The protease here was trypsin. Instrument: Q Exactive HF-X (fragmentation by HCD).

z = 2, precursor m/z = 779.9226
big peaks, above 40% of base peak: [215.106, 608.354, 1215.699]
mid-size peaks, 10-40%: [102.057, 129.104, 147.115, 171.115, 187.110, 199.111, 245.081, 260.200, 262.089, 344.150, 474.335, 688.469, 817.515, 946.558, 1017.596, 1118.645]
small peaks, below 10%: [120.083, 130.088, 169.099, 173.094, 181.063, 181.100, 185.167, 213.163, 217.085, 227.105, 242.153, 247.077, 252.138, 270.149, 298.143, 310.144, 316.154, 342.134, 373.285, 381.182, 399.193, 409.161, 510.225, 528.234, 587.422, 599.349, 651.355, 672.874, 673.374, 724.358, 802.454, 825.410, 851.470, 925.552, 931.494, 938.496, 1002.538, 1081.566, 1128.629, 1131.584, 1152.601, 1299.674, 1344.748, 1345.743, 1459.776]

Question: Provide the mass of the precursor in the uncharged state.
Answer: The expression (m/z − 1.00728) × 2 evaluates to 1557.831 Da.

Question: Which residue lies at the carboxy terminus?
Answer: That is lysine (K).

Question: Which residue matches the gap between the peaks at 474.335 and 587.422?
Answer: The separation is 113.087, consistent with leucine or isoleucine (L/I) at residue mass 113.084.

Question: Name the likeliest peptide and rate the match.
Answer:
* VDEPTAEETITILK [99%]

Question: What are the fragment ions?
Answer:
| m/z | ion |
|---|---|
| 102.06 | Imm-E |
| 129.10 | y1-H2O |
| 130.09 | y1-NH3 |
| 147.12 | y1 |
| 171.12 | internal PT-CO |
| 173.09 | internal TA |
| 181.10 | internal PT-H2O |
| 187.11 | a2 |
| 199.11 | internal PT |
| 215.11 | b2 |
| 217.09 | internal DE-CO |
| 227.11 | internal EP |
| 245.08 | internal DE |
| 252.14 | internal PTA-H2O |
| 260.20 | y2 |
| 270.15 | internal PTA |
| 316.15 | a3 |
| 342.13 | internal DEP |
| 344.15 | b3 |
| 373.29 | y3 |
| 399.19 | internal EPTA |
| 474.34 | y4 |
| 528.23 | internal PTAEE |
| 587.42 | y5 |
| 599.35 | y11-H2O(2+) |
| 608.35 | y11(2+) |
| 672.87 | y12(2+) |
| 673.37 | y12(2+) iso1 |
| 688.47 | y6 |
| 817.52 | y7 |
| 946.56 | y8 |
| 1017.60 | y9 |
| 1118.65 | y10 |
| 1215.70 | y11 |
| 1344.75 | y12 |
| 1345.74 | y12 iso1 |
| 1459.78 | y13 |

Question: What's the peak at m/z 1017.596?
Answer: m/z: 1017.596 | Ion: y9 | Description: the last 9 residues (AEETITILK), charge 1+

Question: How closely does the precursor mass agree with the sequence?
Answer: Since the calculated m/z is 779.9142, the error works out to +10.8 ppm.

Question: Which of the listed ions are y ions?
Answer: y1, y2, y3, y4, y5, y6, y7, y8, y9, y10, y11, y12 and y13.

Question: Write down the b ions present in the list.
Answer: b2 and b3.